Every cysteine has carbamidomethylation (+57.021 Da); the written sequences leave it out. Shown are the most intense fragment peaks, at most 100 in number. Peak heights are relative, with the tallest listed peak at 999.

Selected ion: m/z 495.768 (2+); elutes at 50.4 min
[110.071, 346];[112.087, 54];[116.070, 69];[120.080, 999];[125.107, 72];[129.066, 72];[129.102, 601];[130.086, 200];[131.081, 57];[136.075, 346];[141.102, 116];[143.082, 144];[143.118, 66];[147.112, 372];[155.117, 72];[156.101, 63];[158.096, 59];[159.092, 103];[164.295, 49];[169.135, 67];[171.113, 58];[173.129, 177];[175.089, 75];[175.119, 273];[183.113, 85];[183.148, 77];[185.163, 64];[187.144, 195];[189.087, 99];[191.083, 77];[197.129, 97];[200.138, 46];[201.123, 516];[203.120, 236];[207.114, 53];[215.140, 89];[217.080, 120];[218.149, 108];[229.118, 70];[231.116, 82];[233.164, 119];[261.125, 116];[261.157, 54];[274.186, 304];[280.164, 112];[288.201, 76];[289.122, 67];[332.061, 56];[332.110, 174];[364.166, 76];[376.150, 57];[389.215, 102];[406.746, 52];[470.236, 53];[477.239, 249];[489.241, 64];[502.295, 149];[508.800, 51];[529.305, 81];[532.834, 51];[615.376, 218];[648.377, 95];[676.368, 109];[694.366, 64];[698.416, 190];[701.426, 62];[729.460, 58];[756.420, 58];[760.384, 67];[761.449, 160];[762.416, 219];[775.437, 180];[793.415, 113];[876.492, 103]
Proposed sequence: DIM[+15.9949]LIDVR
Confidence: very strong, 99%
Elemental formula: C42H75N11O14S; Monoisotopic mass: 989.5216 Da; Share of listed intensity explained: 22%; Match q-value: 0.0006; Source protein: Thiosulfate sulfurtransferase/rhodanese-like domain-containing protein 3 (Tstd3, Q9D0B5); Protein positions: 55-62; Species: Mus musculus; Precursor neutral mass: 989.521 Da; Residues the ladder does not order: D1-I2
Explained peaks:
mz,ion
112.087,Imm-R-NH3
175.119,y1
201.123,a2
229.118,b2
274.186,y2
376.150,b3
389.215,y3
489.241,b4
502.295,y4
615.376,y5
698.416,y6-CH4SO
762.416,y6

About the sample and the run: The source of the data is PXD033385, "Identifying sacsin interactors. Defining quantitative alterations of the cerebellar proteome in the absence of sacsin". Species in the dataset: Homo sapiens and Mus musculus. Recorded for this sample: strain: C57BL/6; material: cerebellum; genotype: Sacs knockout; extract: whole tissue lysate (8 M urea); method: Orbitrap Exploris 480. Protein cleavage by trypsin. Precursors were fragmented using HCD.